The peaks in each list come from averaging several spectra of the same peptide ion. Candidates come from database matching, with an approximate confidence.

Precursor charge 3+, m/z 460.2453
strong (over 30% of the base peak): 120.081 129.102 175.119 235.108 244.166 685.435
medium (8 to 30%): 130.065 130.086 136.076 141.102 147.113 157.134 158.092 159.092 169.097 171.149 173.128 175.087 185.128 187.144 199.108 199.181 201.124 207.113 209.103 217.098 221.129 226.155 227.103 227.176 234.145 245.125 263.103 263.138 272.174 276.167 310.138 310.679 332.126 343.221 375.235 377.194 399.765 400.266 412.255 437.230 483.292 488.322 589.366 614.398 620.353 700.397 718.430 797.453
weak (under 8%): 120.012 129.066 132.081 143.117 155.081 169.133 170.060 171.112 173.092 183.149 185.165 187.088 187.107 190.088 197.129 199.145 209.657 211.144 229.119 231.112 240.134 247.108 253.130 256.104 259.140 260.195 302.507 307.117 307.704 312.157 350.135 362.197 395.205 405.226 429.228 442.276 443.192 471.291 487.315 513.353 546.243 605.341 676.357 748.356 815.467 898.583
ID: FSDLTPETLVTR
Conf.: 99%
Modifications: none; Chemical formula: C61H99N15O21; Bond coverage: 8 of 11
Assigned peaks: 120.08: immonium F; 158.09: y1-NH3; 175.12: y1; 207.11: a2; 217.10: b2-H2O; 235.11: b2; 259.14: y2-NH3; 276.17: y2; 332.13: b3-H2O; 350.14: b3; 375.24: y3; 471.29: y4-NH3; 488.32: y4; 589.37: y5; 700.40: y6-H2O; 797.45: y7-H2O; 815.47: y7

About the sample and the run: The biological source of the sample is Escherichia coli. Note that fragmentation was by HCD.